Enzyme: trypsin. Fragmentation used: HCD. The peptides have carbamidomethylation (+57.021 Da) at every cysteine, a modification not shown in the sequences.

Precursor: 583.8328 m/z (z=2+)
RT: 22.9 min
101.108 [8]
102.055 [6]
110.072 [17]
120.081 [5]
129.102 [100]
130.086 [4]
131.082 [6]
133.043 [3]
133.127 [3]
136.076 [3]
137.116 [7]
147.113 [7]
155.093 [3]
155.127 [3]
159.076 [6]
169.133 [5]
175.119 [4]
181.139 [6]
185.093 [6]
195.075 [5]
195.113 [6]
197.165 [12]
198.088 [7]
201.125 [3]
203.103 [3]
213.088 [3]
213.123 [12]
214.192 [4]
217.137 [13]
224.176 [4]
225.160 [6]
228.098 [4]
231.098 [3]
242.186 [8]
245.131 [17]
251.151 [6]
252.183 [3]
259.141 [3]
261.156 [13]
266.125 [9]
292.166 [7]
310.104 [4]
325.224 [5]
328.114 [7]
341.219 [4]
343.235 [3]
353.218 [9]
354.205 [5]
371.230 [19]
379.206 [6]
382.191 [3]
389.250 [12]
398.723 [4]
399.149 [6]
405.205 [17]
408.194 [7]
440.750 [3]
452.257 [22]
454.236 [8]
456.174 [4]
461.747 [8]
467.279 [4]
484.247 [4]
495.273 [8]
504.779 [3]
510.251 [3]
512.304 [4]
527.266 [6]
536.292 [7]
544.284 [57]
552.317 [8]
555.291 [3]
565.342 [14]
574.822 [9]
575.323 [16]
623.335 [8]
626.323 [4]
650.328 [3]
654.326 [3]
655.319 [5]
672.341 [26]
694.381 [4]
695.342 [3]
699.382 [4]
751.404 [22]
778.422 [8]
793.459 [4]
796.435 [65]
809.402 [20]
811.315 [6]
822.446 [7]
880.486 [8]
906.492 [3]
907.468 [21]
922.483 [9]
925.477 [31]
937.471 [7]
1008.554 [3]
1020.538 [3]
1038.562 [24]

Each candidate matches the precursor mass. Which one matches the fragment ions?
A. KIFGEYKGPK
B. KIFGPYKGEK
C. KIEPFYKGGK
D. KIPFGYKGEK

KIEPFYKGGK (C). Matching b and y ions: 8 for A, 7 for B, 11 for C and 5 for D.

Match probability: 0.99
Peaks accounted for: y1-H2O at 129.102, y7 at 796.435, y8 at 925.477, y9 at 1038.562, y8-H2O at 907.468, b3 at 371.230, precursor-NH3(2+) at 575.323, y3 at 261.156, y4 at 389.250, b3-H2O at 353.218, precursor-H2O(2+) at 574.822, y8-H2O(2+) at 454.236, y5 at 552.317, b2 at 242.186, a1 at 101.108, y1 at 147.113, PFY internal at 408.194, immonium E at 102.055, b2-NH3 at 225.160, immonium F at 120.081, b3-NH3 at 354.205, y6 at 699.382, y7(2+) at 398.723, b2-H2O at 224.176, a2 at 214.192, y1-NH3 at 130.086, immonium Y at 136.076, a3 at 343.235, PFYKGG internal at 650.328